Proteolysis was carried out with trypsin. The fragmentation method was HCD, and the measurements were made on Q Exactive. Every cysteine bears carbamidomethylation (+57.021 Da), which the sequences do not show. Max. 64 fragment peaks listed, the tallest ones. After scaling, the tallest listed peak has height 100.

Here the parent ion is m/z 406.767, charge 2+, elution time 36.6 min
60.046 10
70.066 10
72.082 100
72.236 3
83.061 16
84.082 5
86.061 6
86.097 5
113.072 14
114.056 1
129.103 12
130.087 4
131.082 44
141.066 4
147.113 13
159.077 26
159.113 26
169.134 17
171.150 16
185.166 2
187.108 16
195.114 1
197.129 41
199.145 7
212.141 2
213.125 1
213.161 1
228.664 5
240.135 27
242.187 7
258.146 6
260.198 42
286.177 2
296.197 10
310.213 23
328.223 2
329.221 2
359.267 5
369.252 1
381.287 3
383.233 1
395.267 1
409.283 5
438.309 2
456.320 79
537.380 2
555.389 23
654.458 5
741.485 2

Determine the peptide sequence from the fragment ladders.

The neutral mass is 811.519 Da for the 2+ precursor at m/z 406.767.

y-ion ladder, read starting at the C-terminus, from H2O plus a proton (19.018):
y1 147.113: +128.095 = K
y2 260.198: +113.085 = L/I
y3 359.267: +99.069 = V
y4 456.320: +97.053 = P
y5 555.389: +99.069 = V
y6 654.458: +99.069 = V
y7 741.485: +87.027 = S
What remains between the final y ion and the whole peptide (MH+)? 71.04 = A

b ions, from the N-terminus, starting at a proton (1.007):
b2 159.077: +158.070 = a gap (could be A + S, or G + T, in either order)
b3 258.146: +99.069 = V

The peptide assignment is ASVVPVLK, for which the calculated mass is 811.517 Da. The steps do not tell L from I, so the letters chosen there are not shown by the ladders.

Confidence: 99%
Fragment ions:
60.046,imm. S
70.066,imm. P
72.082,imm. V
84.082,imm. K-NH3
86.097,imm. L/I
129.103,y1-H2O
130.087,y1-NH3
131.082,a2
141.066,b2-H2O
147.113,y1
159.077,b2
159.113,int(SV-CO)
169.134,int(VP-CO)
171.150,int(VV-CO)
185.166,int(VL-CO)
187.108,int(SV)
197.129,int(VP)
199.145,int(VV)
213.161,int(VL)
228.664,y4^2
240.135,b3-H2O
242.187,y2-H2O
258.146,b3
260.198,y2
286.177,int(SVV)
296.197,int(VVP)
310.213,int(PVL)
359.267,y3
383.233,int(SVVP)
395.267,int(VVPV)
409.283,int(VPVL)
438.309,y4-H2O
456.320,y4
555.389,y5
654.458,y6
741.485,y7